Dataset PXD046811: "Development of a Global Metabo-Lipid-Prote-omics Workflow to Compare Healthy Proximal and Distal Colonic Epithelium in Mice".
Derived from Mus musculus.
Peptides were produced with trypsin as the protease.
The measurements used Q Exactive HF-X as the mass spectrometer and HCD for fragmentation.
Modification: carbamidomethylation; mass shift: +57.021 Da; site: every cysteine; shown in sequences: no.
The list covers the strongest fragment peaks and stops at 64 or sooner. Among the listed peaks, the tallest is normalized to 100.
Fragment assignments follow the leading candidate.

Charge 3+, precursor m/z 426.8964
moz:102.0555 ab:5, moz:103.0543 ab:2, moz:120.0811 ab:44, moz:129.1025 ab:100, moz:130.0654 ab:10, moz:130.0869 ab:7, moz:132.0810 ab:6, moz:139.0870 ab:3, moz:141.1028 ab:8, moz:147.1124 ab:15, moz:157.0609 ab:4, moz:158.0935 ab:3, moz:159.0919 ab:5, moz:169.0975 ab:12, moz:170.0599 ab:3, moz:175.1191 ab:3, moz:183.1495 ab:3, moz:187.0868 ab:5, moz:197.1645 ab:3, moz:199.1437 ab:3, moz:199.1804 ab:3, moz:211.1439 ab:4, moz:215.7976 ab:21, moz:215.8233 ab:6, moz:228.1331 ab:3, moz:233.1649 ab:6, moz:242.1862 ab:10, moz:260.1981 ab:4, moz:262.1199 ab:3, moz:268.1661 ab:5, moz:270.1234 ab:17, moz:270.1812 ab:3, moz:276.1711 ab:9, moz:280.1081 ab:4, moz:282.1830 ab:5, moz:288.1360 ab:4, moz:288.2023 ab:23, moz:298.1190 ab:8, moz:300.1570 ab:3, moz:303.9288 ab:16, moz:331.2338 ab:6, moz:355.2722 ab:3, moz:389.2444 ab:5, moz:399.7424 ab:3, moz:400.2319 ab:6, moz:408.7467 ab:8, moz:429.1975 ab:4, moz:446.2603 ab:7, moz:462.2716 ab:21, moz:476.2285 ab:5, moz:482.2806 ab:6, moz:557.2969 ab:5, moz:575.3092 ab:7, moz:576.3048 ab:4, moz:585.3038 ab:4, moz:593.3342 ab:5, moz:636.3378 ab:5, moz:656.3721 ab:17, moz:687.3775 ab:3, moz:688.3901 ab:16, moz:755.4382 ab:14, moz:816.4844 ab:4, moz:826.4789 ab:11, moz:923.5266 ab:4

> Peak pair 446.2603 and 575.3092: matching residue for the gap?
The residue matching the gap of 129.0489 is glutamate (E), residue mass 129.0426.

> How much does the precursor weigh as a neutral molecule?
1277.667 Da, obtained as 3 × (m/z − 1.00728).

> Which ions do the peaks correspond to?
147.1124 (y1 +K); 260.1981 (y2 +I); 331.2338 (y3 +A); 446.2603 (y4 +D); 575.3092 (y5 +E); 688.3901 (y6 +I); 816.4844 (y7 +K); 408.7467 (y7^2); 482.2806 (y8^2 +F); 129.1025 (y1-18); 130.0869 (y1-17); 242.1862 (y2-18); 557.2969 (y5-18); 399.7424 (y7-18^2); 400.2319 (y7-17^2); 298.1190 (b2-18); 102.0555 (a1); 288.1360 (a2); 300.1570 (int(DAI)); 429.1975 (int(IEDA)); 120.0811 (Imm-F); 159.0919 (Imm-W)

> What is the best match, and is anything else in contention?
EWFKIEDAIK
Confidence in the match: 99%

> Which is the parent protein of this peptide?
Diphosphoinositol polyphosphate phosphohydrolase 1 (Nudt3, Q9JI46), residues 118 to 127 (shared; other genes: 2).